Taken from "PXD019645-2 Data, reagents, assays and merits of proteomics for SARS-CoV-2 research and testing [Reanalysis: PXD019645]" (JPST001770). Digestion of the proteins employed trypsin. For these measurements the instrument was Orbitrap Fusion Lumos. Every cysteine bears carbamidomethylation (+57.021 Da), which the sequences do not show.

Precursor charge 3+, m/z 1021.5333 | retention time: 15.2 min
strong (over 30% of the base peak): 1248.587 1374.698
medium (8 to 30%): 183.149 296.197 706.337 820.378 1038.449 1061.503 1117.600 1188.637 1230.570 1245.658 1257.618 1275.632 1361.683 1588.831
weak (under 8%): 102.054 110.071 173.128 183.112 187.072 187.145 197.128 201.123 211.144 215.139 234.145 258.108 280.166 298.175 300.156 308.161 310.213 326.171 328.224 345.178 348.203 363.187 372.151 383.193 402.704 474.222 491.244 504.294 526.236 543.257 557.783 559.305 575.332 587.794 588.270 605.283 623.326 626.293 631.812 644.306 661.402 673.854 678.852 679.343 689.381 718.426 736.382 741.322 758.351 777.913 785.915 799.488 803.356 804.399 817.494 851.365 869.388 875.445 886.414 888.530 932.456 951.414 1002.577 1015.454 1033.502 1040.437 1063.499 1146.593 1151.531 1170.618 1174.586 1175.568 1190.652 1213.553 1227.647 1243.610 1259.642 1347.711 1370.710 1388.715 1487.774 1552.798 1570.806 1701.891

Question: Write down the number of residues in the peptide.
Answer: 29 residues long.

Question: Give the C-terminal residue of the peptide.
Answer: K (lysine).

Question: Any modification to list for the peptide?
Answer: No reportable modification.

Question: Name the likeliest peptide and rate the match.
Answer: VTIPLHGVANDAGEITLIPLSMNTNQESK [0.99]

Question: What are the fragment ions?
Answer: imm(E) 102.054, imm(H) 110.071, a2 173.128, b2-H2O 183.112, IP-CO internal 183.149, DA internal 187.072, TI-CO internal 187.145, TI-H2O internal 197.128, b2 201.123, IP internal 211.144, TI internal 215.139, y2 234.145, QE internal 258.108, PLS-H2O internal 280.166, b3-H2O 296.197, PLS internal 298.175, GEI internal 300.156, ITL-H2O internal 310.213, ITL internal 328.224, y3-H2O 345.178, PLH internal 348.203, y3 363.187, NQE internal 372.151, y4-NH3 474.222, y4 491.244, PLHGV internal 504.294, PLSMN internal 543.257, b11(2+) 559.305, PLHGVA internal 575.332, y5 605.283, b13(2+) 623.326, PLSMNT internal 644.306, b6 661.402, b14-H2O(2+) 678.852, b14-NH3(2+) 679.343, y6 706.337, b7 718.426, b16-H2O(2+) 785.915, b8-H2O 799.488, y7-NH3 803.356, b8 817.494, y7 820.378, b9 888.530, y8 951.414, b10 1002.577, y9 1038.449, b11 1117.600, y10 1151.531, b12-H2O 1170.618, b12 1188.637, b13-H2O 1227.647, y11-H2O 1230.570, b13 1245.658, y11 1248.587, y12 1361.683, b14 1374.698, b15 1487.774, b16-H2O 1570.806, b16 1588.831

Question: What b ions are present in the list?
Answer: b2, b6, b7, b8, b9, b10, b11, b12, b13, b14, b15 and b16.